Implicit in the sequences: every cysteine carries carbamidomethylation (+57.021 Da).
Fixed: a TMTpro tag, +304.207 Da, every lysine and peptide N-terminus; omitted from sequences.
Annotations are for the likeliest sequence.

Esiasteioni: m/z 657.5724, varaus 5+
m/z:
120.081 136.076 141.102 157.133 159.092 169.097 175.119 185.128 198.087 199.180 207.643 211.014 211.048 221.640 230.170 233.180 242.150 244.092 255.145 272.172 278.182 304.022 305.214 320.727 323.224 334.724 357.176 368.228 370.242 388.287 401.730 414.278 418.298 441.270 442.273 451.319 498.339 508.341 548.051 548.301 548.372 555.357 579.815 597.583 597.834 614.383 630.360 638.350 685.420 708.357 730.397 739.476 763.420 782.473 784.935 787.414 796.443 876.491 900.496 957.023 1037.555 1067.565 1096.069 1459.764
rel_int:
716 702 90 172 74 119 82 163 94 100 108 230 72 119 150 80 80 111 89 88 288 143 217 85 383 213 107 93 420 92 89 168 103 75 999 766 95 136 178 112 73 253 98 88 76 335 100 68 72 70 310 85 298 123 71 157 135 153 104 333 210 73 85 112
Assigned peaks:
m/z 175.119: y1
m/z 272.172: y2
m/z 498.339: y4
m/z 787.414: y6
m/z 900.496: y7
m/z 1037.555: y8
m/z 1459.764: y12
m/z 957.023: y16^2
m/z 638.350: y16^3
m/z 1096.069: y18^2
m/z 442.273: b1
m/z 221.640: b1^2
m/z 555.357: b2
m/z 278.182: b2^2
m/z 334.724: b3^2
m/z 739.476: b4
m/z 370.242: b4^2
m/z 255.145: y2-NH3
m/z 368.228: y3-NH3
m/z 414.278: a1
m/z 157.133: internal LA-CO
m/z 185.128: internal LA
m/z 242.150: internal LQ
m/z 244.092: internal QD
m/z 357.176: internal LQD
m/z 136.076: imm. Y
m/z 305.214: whole tag
What it could be:
1) HILAILQDYPSLRPPIDHLCELLPR - 0.99
Mods: only the fixed ones | Formula: C144[13C]7H244N38[15N]2O39S | Theoretical neutral mass: 3282.8236 Da | Precursor mass error: +0.6 ppm | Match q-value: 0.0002 | Protein match: NADPH--cytochrome P450 reductase (Por, P00388) | Taxon: Rattus norvegicus | Order not shown by the fragments: I5-Q7, D8-Y9, P10-R13, P14-D17, C20-E21

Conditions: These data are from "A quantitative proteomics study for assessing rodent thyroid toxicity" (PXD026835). This one is from Rattus norvegicus. Sample conditions: strain: Wistar (RjHan:WI), male; material: liver; fraction: 2. Digestion was done with trypsin. The instrument was Q Exactive HF, and the fragmentation method was HCD.